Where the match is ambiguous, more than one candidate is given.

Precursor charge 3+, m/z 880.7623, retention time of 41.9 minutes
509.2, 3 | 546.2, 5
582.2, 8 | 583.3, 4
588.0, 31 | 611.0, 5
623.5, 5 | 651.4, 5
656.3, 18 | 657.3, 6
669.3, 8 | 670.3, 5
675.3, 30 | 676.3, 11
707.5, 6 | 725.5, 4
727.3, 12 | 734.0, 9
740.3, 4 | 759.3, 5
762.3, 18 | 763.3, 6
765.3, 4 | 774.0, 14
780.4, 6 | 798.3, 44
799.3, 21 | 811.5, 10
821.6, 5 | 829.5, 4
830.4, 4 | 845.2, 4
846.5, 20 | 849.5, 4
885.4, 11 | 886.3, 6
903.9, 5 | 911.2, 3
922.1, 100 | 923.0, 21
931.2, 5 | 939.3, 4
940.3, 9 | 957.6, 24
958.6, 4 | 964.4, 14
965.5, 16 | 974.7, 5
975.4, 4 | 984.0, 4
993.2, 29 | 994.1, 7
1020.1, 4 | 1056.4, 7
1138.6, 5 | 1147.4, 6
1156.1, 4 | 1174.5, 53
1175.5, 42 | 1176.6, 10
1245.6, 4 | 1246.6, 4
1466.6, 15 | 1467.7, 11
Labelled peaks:
588.0: y_12^2+
656.3: b_7
675.3: y_7
676.3: y_7 isotope
707.5: y_15^2+
727.3: b_8
734.0: b_17^2+
762.3: y_8
763.3: y_8 isotope
780.4: b_9-18
798.3: b_9
799.3: b_9 isotope
885.4: b_10
886.3: b_10 isotope
922.1: y_20^2+
940.3: b_21^2+
957.6: y_21^2+
964.4: y_10
993.2: y_22^2+
1156.1: y_26^2+
1174.5: y_12
1175.5: y_12 isotope
1245.6: y_13
1246.6: y_13 isotope
1466.6: b_17
1467.7: b_17 isotope
Best hit: AEEPSAAAASPSTGPAAPITTSPSTSGAR
Est. probability: 90%
Modified residues: none | Chemical formula: C109H178N32O44 | Calculated monoisotopic mass: 2639.2675 Da | Mass error: -0.9 ppm | Bond coverage: 11 of 28 | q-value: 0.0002 | From protein: dihydrolipoyllysine-residue acetyltransferase (TCDM_04768, V5BFP9) | Observed mass: 2639.265 Da

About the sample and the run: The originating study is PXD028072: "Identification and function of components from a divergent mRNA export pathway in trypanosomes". The sample was obtained from Trypanosoma cruzi Dm28c. The sample: strain: Dm28c; genotype: wild type. Digestion protease: trypsin. Spectra from LTQ Orbitrap XL ETD. Fragments were measured at unit resolution, so match them within 0.5 m/z.